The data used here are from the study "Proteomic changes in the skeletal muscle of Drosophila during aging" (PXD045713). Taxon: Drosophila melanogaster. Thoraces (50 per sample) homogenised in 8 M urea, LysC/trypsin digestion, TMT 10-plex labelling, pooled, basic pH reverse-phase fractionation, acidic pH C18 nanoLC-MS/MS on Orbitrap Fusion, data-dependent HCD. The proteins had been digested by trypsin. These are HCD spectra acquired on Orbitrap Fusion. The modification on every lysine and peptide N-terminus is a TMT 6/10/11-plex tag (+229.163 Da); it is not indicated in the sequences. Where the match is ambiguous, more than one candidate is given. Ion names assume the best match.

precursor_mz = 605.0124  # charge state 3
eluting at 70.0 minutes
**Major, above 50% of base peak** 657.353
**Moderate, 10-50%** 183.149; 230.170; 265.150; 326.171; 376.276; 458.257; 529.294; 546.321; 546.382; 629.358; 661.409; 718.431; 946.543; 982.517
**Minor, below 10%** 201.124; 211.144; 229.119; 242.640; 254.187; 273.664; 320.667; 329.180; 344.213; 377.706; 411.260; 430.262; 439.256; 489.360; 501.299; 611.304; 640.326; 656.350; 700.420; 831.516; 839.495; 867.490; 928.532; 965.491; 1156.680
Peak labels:
y1	376.276
y2	489.360
y3	546.382
y4	661.409
y5	718.431
y6	831.516
y7	946.543
y9	1156.680
b1	344.213
b2	458.257
b3	529.294
b4	657.353
b6	867.490
b7	982.517
y5-H2O	700.420
y7-H2O	928.532
b4-NH3	640.326
b7-NH3	965.491
a2	430.262
a3	501.299
a4	629.358
a6	839.495
int. PL-CO	183.149
int. LD-CO	201.124
int. PL	211.144
int. LD	229.119
int. PLD	326.171
int. PLDL	439.256
int. PLDLGD	611.304
intact tag	230.170
Best match: NNAQPLDLGDGLK [0.99]
PTMs: only the fixed ones; Calculated monoisotopic mass: 1812.0147 Da; Precursor mass error: +0.4 ppm; Protein: Ceramide transfer protein (cert, Q9Y128); Location: 207-219; Protein's organism: Drosophila melanogaster; Precursor neutral mass: 1812.015 Da; Order not shown by the fragments: P5-L6